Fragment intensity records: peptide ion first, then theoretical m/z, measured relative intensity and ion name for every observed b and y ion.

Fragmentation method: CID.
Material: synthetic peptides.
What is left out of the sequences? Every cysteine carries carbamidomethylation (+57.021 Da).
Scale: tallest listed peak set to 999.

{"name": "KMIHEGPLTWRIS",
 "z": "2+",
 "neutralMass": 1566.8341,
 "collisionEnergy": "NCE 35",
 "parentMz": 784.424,
 "x": [373.227, 375.235, 397.205, 436.753, 465.264, 510.286, 529.785, 561.314, 597.310, 598.315, 639.328, 654.857, 662.362, 675.361, 696.350, 720.377, 731.903, 775.446, 872.499, 906.487, 929.520, 1007.534, 1058.563, 1193.614, 1195.622, 1308.706, 1439.746],
 "abundance": [78, 67, 78, 22, 22, 189, 11, 133, 22, 344, 400, 322, 144, 411, 133, 500, 721, 433, 266, 78, 999, 89, 566, 55, 422, 89, 33],
 "assignment": ["b3", "y3", "b7 2+", "y7 2+", "y8 2+", "b4", "y9 2+", "y4", "b10 2+", "y10 2+", "b5", "y11 2+", "y5", "b11 2+", "b6", "y12 2+", "b12 2+", "y6", "y7", "b8", "y8", "b9", "y9", "b10", "y10", "y11", "y12"]}

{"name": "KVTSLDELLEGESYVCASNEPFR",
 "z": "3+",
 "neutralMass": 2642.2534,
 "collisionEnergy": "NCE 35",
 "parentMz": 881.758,
 "x": [322.187, 329.218, 331.666, 375.182, 410.701, 416.250, 419.240, 490.716, 500.290, 529.334, 540.251, 548.283, 564.811, 593.322, 621.782, 644.361, 657.843, 662.326, 665.298, 701.359, 729.820, 749.358, 758.330, 773.404, 782.891, 820.395, 822.852, 832.425, 886.488, 912.440, 935.936, 947.959, 980.425, 991.475, 999.572, 1000.457, 1048.496, 1079.494, 1113.018, 1114.512, 1128.615, 1158.028, 1161.544, 1185.636, 1208.552, 1235.078, 1242.557, 1258.087, 1314.679, 1329.589, 1401.711, 1515.653, 1564.774, 1663.843],
 "abundance": [20, 20, 10, 10, 20, 20, 519, 100, 20, 60, 90, 450, 30, 20, 30, 70, 70, 270, 90, 110, 50, 480, 140, 180, 140, 360, 120, 380, 40, 140, 50, 90, 709, 270, 160, 130, 539, 290, 999, 130, 140, 30, 60, 60, 70, 60, 80, 30, 100, 40, 40, 10, 50, 40],
 "assignment": ["y2", "b3", "y5 2+", "y6 2+", "y7 2+", "b4", "y3", "y8 2+", "b9 2+", "b5", "y9 2+", "y4", "b10 2+", "b11 2+", "y10 2+", "b6", "b12 2+", "y5", "y11 2+", "b13 2+", "y12 2+", "y6", "y13 2+", "b7", "b14 2+", "y7", "y14 2+", "b15 2+", "b8", "b16 2+", "y16 2+", "b17 2+", "y8", "b18 2+", "b9", "y17 2+", "b19 2+", "y9", "b20 2+", "y19 2+", "b10", "y20 2+", "b21 2+", "b11", "y21 2+", "b22 2+", "y10", "y22 2+", "b12", "y11", "b13", "y13", "b14", "b15"]}

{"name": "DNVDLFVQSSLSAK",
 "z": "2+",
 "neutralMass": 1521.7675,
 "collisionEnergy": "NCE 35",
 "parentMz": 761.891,
 "x": [218.150, 230.077, 305.182, 329.146, 418.266, 444.173, 505.298, 540.308, 557.257, 592.330, 597.822, 647.356, 704.325, 720.389, 803.393, 819.457, 931.452, 966.525, 1018.484, 1079.609, 1105.516, 1194.636, 1218.600, 1293.705, 1305.632, 1376.669],
 "abundance": [10, 70, 210, 80, 120, 110, 260, 150, 400, 509, 20, 110, 609, 679, 420, 779, 230, 999, 190, 230, 100, 500, 130, 60, 110, 60],
 "assignment": ["y2", "b2", "y3", "b3", "y4", "b4", "y5", "y10 2+", "b5", "y6", "y11 2+", "y12 2+", "b6", "y7", "b7", "y8", "b8", "y9", "b9", "y10", "b10", "y11", "b11", "y12", "b12", "b13"]}

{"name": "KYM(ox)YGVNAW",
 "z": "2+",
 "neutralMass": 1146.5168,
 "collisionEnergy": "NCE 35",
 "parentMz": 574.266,
 "x": [205.097, 276.134, 292.166, 301.636, 330.147, 390.177, 436.702, 439.201, 472.221, 489.246, 546.267, 602.264, 659.286, 709.330, 758.354, 856.366, 872.397, 943.434, 1019.429],
 "abundance": [410, 180, 50, 20, 10, 400, 30, 260, 340, 30, 260, 140, 50, 230, 809, 60, 250, 999, 20],
 "assignment": ["y1", "y2", "b2", "b4 2+", "b5 2+", "y3", "b7 2+", "b3", "b8 2+", "y4", "y5", "b4", "b5", "y6", "b6", "y7", "b7", "b8", "y8"]}

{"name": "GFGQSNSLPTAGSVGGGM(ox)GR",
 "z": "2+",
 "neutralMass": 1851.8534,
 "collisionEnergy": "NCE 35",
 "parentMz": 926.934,
 "x": [493.219, 550.240, 649.309, 678.284, 736.341, 791.368, 793.362, 824.889, 864.399, 965.447, 989.469, 1060.506, 1062.500, 1175.584, 1204.559, 1262.616, 1303.628, 1376.659, 1463.691],
 "abundance": [20, 110, 40, 20, 30, 130, 180, 60, 70, 20, 20, 50, 999, 90, 20, 60, 50, 30, 40],
 "assignment": ["y5", "y6", "y7", "b7", "y8", "b8", "y9", "y18 2+", "y10", "y11", "b10", "b11", "y12", "y13", "b13", "y14", "b14", "y15", "y16"]}

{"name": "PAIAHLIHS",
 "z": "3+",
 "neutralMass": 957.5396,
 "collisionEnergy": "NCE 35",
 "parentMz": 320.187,
 "x": [106.050, 169.097, 235.142, 243.109, 245.642, 282.181, 302.184, 303.672, 339.190, 353.218, 356.193, 358.726, 395.732, 427.256, 431.251, 469.277, 490.277, 603.361, 606.336, 677.373, 716.445],
 "abundance": [110, 110, 80, 130, 749, 70, 230, 150, 160, 130, 140, 40, 380, 500, 999, 300, 140, 30, 30, 20, 30],
 "assignment": ["y1", "b2", "y4 2+", "y2", "b5 2+", "b3", "b6 2+", "y5 2+", "y6 2+", "b4", "y3", "b7 2+", "y7 2+", "b8 2+", "y8 2+", "y4", "b5", "b6", "y5", "y6", "b7"]}

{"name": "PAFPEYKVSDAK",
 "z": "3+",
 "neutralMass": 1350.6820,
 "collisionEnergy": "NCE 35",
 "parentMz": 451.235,
 "x": [147.113, 169.097, 218.150, 316.166, 405.721, 413.218, 420.209, 466.747, 519.277, 542.261, 567.777, 592.303, 627.822, 705.324, 833.419],
 "abundance": [20, 80, 430, 120, 360, 120, 20, 20, 170, 190, 999, 220, 110, 70, 10],
 "assignment": ["y1", "b2", "y2", "b3", "y7 2+", "b4", "y4", "b8 2+", "y5", "b5", "b10 2+", "y10 2+", "y11 2+", "b6", "b7"]}

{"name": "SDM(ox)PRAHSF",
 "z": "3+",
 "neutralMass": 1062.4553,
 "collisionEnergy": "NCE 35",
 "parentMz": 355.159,
 "x": [166.086, 203.066, 253.118, 309.161, 406.179, 431.205, 447.154, 449.695, 488.719],
 "abundance": [77, 192, 135, 58, 211, 999, 38, 192, 749],
 "assignment": ["y1", "b2", "y2", "y5 2+", "b7 2+", "y7 2+", "b4", "b8 2+", "y8 2+"]}

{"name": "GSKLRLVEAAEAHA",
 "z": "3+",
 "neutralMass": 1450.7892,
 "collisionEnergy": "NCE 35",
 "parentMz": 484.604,
 "x": [227.114, 249.619, 271.674, 273.156, 285.138, 298.151, 328.216, 349.659, 377.750, 386.240, 399.193, 427.194, 442.272, 477.790, 498.231, 513.309, 533.786, 542.341, 569.268, 577.830, 590.328, 613.349, 654.375, 655.425, 681.878, 697.891, 698.310, 754.493, 797.379, 883.536, 954.573],
 "abundance": [135, 40, 54, 13, 27, 256, 108, 54, 324, 54, 40, 175, 229, 81, 216, 202, 229, 54, 472, 567, 648, 999, 540, 135, 54, 27, 391, 108, 27, 67, 40],
 "assignment": ["y2", "y5 2+", "b5 2+", "b3", "y6 2+", "y3", "b6 2+", "y7 2+", "b7 2+", "b4", "y8 2+", "y4", "b8 2+", "b9 2+", "y5", "b10 2+", "y10 2+", "b5", "y6", "b11 2+", "y11 2+", "b12 2+", "y12 2+", "b6", "b13 2+", "y13 2+", "y7", "b7", "y8", "b8", "b9"]}

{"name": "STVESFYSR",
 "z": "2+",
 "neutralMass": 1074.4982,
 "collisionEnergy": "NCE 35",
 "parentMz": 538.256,
 "x": [175.119, 189.087, 262.151, 288.155, 417.198, 425.214, 444.217, 494.740, 504.230, 572.283, 651.298, 659.315, 788.357, 814.362, 887.426, 901.394],
 "abundance": [30, 130, 120, 80, 300, 340, 629, 40, 130, 320, 90, 919, 999, 60, 719, 20],
 "assignment": ["y1", "b2", "y2", "b3", "b4", "y3", "y7 2+", "y8 2+", "b5", "y4", "b6", "y5", "y6", "b7", "y7", "b8"]}

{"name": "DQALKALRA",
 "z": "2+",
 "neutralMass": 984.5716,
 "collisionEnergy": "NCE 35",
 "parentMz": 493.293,
 "x": [215.642, 244.093, 246.156, 279.690, 314.177, 315.130, 336.232, 359.240, 370.719, 371.750, 428.214, 430.277, 435.780, 448.769, 556.309, 558.372, 627.346, 671.456, 740.430, 742.493],
 "abundance": [20, 404, 61, 71, 71, 515, 50, 161, 30, 363, 262, 696, 999, 424, 50, 767, 71, 535, 50, 504],
 "assignment": ["y4 2+", "b2", "y2", "y5 2+", "b6 2+", "b3", "y6 2+", "y3", "b7 2+", "y7 2+", "b4", "y4", "y8 2+", "b8 2+", "b5", "y5", "b6", "y6", "b7", "y7"]}